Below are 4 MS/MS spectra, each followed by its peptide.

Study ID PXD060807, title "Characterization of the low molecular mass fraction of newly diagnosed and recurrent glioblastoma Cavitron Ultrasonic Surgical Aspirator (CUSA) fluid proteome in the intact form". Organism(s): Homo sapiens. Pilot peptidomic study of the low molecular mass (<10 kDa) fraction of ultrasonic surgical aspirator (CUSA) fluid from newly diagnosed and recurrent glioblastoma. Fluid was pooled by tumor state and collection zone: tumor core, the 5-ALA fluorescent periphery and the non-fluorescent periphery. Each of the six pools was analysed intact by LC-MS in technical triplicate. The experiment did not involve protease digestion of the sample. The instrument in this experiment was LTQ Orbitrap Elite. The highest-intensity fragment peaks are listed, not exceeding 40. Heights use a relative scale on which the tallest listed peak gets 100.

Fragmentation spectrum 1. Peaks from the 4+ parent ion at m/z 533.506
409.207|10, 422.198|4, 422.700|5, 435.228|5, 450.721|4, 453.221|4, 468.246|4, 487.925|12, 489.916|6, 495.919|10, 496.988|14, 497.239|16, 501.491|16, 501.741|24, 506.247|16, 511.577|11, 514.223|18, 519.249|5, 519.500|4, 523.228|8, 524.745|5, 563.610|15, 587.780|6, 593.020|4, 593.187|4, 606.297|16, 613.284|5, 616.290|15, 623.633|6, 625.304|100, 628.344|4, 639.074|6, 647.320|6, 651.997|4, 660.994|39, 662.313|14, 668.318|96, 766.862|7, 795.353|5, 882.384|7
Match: GAEGQRPGFGYGGRASDYKSA
Est. probability: 90%
Peak identities: b9(2+) at 450.721 | y4 at 468.246 | y10-18(2+) at 497.239 | y19(4+) at 501.491 | y19(4+) M+1 at 501.741 | y10(2+) at 506.247 | y15(3+) at 511.577 | y20(4+) at 519.249 | y20(4+) M+1 at 519.500 | y16(3+) at 563.610 | y11(2+) at 587.780 | y17(3+) at 606.297 | y12(2+) at 616.290 | y18(3+) at 625.304 | y19(3+) at 668.318 | y15(2+) at 766.862

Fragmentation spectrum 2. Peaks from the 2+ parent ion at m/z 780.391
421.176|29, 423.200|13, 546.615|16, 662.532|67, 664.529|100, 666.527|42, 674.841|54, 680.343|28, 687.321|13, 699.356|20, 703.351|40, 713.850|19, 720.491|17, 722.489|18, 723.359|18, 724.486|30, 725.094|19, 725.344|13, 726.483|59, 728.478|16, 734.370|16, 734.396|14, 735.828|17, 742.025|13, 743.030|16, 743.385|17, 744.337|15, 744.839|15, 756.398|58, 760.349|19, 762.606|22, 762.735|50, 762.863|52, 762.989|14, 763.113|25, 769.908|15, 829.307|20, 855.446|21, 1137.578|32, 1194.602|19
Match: GPGPGGPGGAGVARGGAGGGP
Est. probability: 90%
Peak identities: b6 at 423.200 | y18(2+) at 674.841 | b10-18 at 687.321 | y9 at 699.356 | y19(2+) at 703.351 | b20-18(2+) at 713.850 | b11-18 at 744.337 | y11 at 855.446 | y15 at 1137.578 | y16 at 1194.602

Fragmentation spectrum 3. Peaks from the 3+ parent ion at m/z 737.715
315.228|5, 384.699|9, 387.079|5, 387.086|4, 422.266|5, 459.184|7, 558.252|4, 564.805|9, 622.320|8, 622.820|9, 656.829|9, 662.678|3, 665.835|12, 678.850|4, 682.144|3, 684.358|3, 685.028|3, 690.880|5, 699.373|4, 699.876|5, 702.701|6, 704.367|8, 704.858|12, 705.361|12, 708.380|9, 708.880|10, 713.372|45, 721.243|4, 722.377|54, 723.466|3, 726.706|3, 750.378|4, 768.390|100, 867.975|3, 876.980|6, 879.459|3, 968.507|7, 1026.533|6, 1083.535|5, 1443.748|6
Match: SSLNLRETNLDSLPLVDTHS
Est. probability: 90%
Peak identities: y7(2+) at 384.699 | y4 at 459.184 | y5 at 558.252 | b10(2+) at 564.805 | b11(2+) at 622.320 | b11(2+) M+1 at 622.820 | b12-18(2+) at 656.829 | b12(2+) at 665.835 | b13-18(2+) at 713.372 | b13(2+) at 722.377 | y7-18 at 750.378 | y7 at 768.390 | b16-18(2+) at 867.975 | b16(2+) at 876.980 | y9 at 968.507 | y10 at 1083.535 | b13 at 1443.748

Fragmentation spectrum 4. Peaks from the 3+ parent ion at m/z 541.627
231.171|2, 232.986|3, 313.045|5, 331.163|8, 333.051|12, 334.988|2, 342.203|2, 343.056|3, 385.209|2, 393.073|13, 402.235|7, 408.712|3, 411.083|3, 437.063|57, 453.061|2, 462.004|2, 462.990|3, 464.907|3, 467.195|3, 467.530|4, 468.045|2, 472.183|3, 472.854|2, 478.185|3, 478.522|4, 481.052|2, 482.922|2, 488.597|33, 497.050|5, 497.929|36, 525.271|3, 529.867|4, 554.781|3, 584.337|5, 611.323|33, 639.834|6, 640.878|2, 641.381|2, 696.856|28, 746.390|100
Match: HVDPENFRLLGNVL
Est. probability: 90%
Peak identities: y2 at 231.171 | y4-17 at 385.209 | y4 at 402.235 | b9(2+) at 554.781 | b10(2+) at 611.323 | b11(2+) at 639.834 | b12(2+) at 696.856 | b13(2+) at 746.390